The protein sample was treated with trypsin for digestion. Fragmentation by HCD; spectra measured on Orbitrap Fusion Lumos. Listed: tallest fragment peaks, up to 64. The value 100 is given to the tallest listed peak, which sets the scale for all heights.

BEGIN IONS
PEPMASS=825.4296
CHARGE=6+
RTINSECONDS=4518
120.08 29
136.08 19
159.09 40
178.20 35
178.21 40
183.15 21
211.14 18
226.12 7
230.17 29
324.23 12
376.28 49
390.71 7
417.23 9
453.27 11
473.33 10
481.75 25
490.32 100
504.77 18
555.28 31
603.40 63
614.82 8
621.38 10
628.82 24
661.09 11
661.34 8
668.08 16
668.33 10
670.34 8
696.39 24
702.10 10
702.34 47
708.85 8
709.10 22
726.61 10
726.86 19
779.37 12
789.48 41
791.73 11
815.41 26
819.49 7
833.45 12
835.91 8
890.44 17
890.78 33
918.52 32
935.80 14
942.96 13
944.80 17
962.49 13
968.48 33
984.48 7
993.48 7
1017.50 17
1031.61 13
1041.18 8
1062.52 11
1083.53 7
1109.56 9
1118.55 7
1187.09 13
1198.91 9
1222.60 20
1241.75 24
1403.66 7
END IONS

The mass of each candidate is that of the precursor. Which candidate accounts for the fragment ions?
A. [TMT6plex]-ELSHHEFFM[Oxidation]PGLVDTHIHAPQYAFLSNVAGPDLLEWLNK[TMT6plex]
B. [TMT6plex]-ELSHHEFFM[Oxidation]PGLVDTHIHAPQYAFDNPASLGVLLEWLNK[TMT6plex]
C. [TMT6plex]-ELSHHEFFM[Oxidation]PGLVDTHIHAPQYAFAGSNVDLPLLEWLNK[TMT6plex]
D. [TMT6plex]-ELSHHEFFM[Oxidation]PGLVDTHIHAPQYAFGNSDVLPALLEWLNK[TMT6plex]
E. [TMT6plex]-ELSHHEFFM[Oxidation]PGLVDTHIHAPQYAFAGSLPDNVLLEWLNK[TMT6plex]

Choice C, [TMT6plex]-ELSHHEFFM[Oxidation]PGLVDTHIHAPQYAFAGSNVDLPLLEWLNK[TMT6plex].

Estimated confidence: 0.99
Annotated peaks:
  120.08 immonium F
  136.08 immonium Y
  159.09 immonium W
  183.15 internal LP-CO
  211.14 internal LP
  226.12 internal PQ
  230.17 intact tag
  324.23 internal LPL
  376.28 y1
  417.23 b5(2+)
  453.27 internal PLLE
  481.75 b6(2+)
  490.32 y2
  555.28 b7(2+)
  603.40 y3
  621.38 y8(2+)
  628.82 b8(2+)
  696.39 b4
  702.34 b9(2+)
  779.37 b11(2+)
  789.48 y4
  791.73 b18(3+)
  815.41 b19(3+)
  833.45 b5
  835.91 b12(2+)
  890.44 b21(3+)
  890.78 b21(3+) iso1
  918.52 y5
  942.96 b14(2+)
  944.80 b22(3+)
  962.49 b6
  968.48 b23(3+)
  984.48 b15-H2O(2+)
  993.48 b15(2+)
  1017.50 b24(3+)
  1031.61 y6
  1041.18 b25(3+)
  1109.56 b7
  1118.55 b17(2+)
  1187.09 b18(2+)
  1222.60 b19(2+)
  1241.75 y8
  1403.66 b9